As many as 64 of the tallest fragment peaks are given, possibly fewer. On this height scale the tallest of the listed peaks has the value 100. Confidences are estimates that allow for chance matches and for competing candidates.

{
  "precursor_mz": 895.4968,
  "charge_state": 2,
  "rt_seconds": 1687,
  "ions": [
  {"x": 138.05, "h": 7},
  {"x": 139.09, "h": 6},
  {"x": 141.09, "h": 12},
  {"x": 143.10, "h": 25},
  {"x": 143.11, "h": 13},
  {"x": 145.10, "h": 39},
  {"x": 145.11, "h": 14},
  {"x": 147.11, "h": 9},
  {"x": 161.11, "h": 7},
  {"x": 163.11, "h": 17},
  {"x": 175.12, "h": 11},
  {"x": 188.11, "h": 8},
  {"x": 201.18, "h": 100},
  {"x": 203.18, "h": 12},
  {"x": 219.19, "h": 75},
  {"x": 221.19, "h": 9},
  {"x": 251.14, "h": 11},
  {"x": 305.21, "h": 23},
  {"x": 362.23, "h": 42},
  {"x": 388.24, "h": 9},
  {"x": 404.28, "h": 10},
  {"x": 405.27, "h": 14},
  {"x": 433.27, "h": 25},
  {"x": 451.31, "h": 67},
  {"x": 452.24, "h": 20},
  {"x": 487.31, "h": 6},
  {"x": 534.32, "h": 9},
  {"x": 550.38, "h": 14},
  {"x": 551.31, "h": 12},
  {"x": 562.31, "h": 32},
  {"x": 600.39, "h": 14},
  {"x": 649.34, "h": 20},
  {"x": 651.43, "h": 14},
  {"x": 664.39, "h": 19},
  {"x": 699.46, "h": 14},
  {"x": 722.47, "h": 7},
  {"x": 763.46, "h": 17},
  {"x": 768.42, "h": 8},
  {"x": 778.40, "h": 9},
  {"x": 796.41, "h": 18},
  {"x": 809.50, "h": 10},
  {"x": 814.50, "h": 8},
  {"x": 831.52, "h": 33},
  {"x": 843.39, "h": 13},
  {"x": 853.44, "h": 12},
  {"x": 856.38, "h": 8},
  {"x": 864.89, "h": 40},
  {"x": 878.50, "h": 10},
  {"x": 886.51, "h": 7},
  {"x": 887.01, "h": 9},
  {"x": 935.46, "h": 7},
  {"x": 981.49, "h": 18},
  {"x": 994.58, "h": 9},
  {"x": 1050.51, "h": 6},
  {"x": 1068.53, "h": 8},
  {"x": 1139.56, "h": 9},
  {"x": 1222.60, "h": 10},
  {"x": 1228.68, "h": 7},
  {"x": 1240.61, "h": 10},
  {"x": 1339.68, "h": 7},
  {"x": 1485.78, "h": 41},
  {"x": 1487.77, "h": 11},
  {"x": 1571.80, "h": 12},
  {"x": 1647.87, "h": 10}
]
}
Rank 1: (+304.21)-GAESFGQSATVK(+304.21), 0.99
PTMs: an iTRAQ 8-plex tag on the N-terminus and an iTRAQ 8-plex tag on K12 | Elemental formula: C64[13C]14H128N20[15N]2O25 | Theoretical neutral mass: 1788.9831 Da | Error: -2.3 ppm | Backbone bonds with an ion: 11 of 11 | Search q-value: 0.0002 | Precursor neutral mass: 1788.979 Da
Marked peaks: b1 = 362.23, a2 = 405.27, b2 = 433.27, y1 = 451.31, a3 = 534.32, y2 = 550.38, b3 = 562.31, b4 = 649.34, y3 = 651.43, y4 = 722.47, a5 = 768.42, b5-H2O = 778.40, b5 = 796.41, y5 = 809.50, b6 = 853.44, b7 = 981.49, y7 = 994.58, b8-H2O = 1050.51, b8 = 1068.53, b9 = 1139.56, b10-H2O = 1222.60, y9 = 1228.68, b10 = 1240.61, b11 = 1339.68

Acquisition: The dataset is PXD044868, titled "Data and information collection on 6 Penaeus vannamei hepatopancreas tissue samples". Sample from Penaeus vannamei. The sample: material: hepatopancreas; treatment: white spot syndrome virus infection; time: 12 h post infection. Proteins were subjected to digestion with trypsin. Mass spectrometer used: Q Exactive HF.